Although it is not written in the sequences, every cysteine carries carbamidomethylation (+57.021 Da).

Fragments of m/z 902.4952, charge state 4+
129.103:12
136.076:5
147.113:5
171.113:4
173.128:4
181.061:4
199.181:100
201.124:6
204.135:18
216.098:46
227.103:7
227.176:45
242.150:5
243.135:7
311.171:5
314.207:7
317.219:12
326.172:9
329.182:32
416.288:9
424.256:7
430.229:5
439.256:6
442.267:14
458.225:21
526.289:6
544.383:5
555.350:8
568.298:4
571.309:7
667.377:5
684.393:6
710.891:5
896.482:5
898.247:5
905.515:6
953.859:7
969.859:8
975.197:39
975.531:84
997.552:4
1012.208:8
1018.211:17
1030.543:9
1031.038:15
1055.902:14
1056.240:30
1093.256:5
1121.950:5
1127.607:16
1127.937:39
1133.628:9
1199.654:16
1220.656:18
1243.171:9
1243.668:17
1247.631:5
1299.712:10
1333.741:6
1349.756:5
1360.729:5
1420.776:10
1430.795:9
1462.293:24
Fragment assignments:
| m/z | ion |
|---|---|
| 147.11 | y1 |
| 204.14 | y2 |
| 317.22 | y3 |
| 416.29 | y4 |
| 544.38 | y5 |
| 905.52 | y8 |
| 1133.63 | y10 |
| 1220.66 | y11 |
| 1333.74 | y12 |
| 667.38 | y12²⁺ |
| 1420.78 | y13 |
| 710.89 | y13²⁺ |
| 1030.54 | y19²⁺ |
| 1199.65 | y22²⁺ |
| 1243.17 | y23²⁺ |
| 1299.71 | y24²⁺ |
| 1462.29 | y27²⁺ |
| 975.20 | y27³⁺ |
| 1018.21 | y28³⁺ |
| 1055.90 | y29³⁺ |
| 1127.61 | y31³⁺ |
| 227.18 | b2 |
| 314.21 | b3 |
| 442.27 | b4 |
| 555.35 | b5 |
| 684.39 | b6 |
| 129.10 | y1-H2O |
| 424.26 | b4-H2O |
| 199.18 | a2 |
| 898.25 | precursor-NH3⁴⁺ |
| 171.11 | internal IG |
| 173.13 | internal IS-CO |
| 201.12 | internal IS |
| 216.10 | internal SQ |
| 227.10 | internal EP |
| 242.15 | internal QL |
| 243.14 | internal LE |
| 311.17 | internal ISQ-H2O |
| 326.17 | internal PEV |
| 329.18 | internal ISQ |
| 439.26 | internal PEVL |
| 458.23 | internal SQLE |
| 526.29 | internal PEVLS |
| 975.53 | y27³⁺+i |
| 1031.04 | y19²⁺+i |
| 1056.24 | y29³⁺+i |
| 1127.94 | y31³⁺+i |
| 1243.67 | y23²⁺+i |
Call: IISQLEPEVLSPIKPADDQLSLSDLDM(+15.99)VKVIGK (prob. 99%)
PTMs: oxidation on M27
Molecular formula: C160H272N38O53S
Calculated mass: 3605.9478 Da
Precursor mass error: +1.1 ppm
Bond coverage: 19 of 32
Observed mass: 3605.952 Da
Order taken from the database: P7-V9, P12-K14, P15-L20, D24-L25, D26-V28

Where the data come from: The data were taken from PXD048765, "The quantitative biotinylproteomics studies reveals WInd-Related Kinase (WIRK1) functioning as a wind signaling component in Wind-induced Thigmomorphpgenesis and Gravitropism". The sample is from Arabidopsis thaliana. The sample: material: aerial parts; treatment: wind 4 m/s for 5 min; genotype: MKK2-TurboID transgenic. Mass spectrometer: Orbitrap Fusion Lumos.